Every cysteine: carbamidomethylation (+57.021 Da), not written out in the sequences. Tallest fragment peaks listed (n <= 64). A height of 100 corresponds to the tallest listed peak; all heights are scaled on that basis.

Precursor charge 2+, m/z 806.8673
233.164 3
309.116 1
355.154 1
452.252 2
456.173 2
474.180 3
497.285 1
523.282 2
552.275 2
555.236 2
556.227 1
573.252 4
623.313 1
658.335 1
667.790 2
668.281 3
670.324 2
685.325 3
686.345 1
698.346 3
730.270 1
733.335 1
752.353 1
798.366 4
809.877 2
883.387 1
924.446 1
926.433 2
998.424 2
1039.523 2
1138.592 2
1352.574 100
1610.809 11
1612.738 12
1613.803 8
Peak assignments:
552.275: y5
623.313: y6
752.353: y7
883.387: y8
998.424: y9
1352.574: y12
733.335: y13²⁺
555.236: y10-NH3²⁺
667.790: y12-H2O²⁺
668.281: y12-NH3²⁺
233.164: a2
730.270: internal PEQDME
Suggested sequence: FIPEQDMEAQGYGK
Estimated confidence: 99%
Precursor mass error: -2.4 ppm; Intensity explained: 63%; Bonds covered: 7 of 13; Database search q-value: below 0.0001; Protein match: Multifunctional fusion protein (msrB, B2UQK3); Location: 345-358; Observed mass: 1611.720 Da; Residues the ladder does not order: P3-Q5, Q10-K14
Further peaks fit a co-eluting peptide: ESQEVLQQM[Oxidation]ASAFK (2+), giving y4 452.252, b4 474.180, y5 523.282, b5 573.252, y6 670.324, y8 926.433, y9 1039.523, y10 1138.592

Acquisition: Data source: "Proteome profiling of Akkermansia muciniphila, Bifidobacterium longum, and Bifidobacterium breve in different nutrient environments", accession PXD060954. Origin (species): Akkermansia muciniphila ATCC BAA-835. Sample conditions: strain: ATCC BAA-835; treatment: monoculture; medium: BHI base medium; material: cell pellet; time: 24 h. The digest was prepared with trypsin. What were the spectra measured on? timsTOF Pro.